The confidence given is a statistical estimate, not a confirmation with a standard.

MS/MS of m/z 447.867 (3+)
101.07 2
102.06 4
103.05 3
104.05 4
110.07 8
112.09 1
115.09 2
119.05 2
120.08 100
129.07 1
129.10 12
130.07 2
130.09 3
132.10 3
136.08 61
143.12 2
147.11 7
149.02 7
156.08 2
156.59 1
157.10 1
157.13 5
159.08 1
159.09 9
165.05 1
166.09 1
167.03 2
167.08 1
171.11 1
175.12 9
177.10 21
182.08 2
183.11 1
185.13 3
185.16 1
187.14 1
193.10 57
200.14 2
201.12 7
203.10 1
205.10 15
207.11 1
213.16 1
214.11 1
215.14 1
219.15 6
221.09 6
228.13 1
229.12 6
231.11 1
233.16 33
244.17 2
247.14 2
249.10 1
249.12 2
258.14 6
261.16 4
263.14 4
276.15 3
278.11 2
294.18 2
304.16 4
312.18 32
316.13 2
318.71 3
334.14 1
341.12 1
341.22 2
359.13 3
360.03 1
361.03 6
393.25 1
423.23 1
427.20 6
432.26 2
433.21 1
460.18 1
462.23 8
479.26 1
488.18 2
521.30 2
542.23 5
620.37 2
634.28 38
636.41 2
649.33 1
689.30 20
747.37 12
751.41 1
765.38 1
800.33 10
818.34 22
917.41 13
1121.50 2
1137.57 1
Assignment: GYGFVEFDDHR, probability 99%
Mods: none
Monoisotopic mass: 1340.5786 Da
Explained intensity: 63%
Bonds covered: 9 of 10
Observed mass: 1340.579 Da
Peak labels:
ion	m/z
imm(E)	102.06
imm(H)	110.07
imm(R-NH3)	112.09
imm(F)	120.08
imm(Y)	136.08
y2++	156.59
y1	175.12
GF-CO internal	177.10
a2	193.10
VE-CO internal	201.12
GF internal	205.10
y3++	214.11
FV-CO internal	219.15
b2	221.09
VE internal	229.12
FV internal	247.14
b3	278.11
GFV internal	304.16
y2	312.18
y3	427.20
GFVE internal	433.21
y4	542.23
y5	689.30
y6-H2O	800.33
y6	818.34
y7	917.41
y9	1121.50

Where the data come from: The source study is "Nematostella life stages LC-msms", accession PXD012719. The sample material stems from Nematostella vectensis. Proteins were cut into peptides with trypsin. The instrument used was Q Exactive. The peak lists were processed by MaxQuant, which moves fragments of known charge to their 1+ m/z.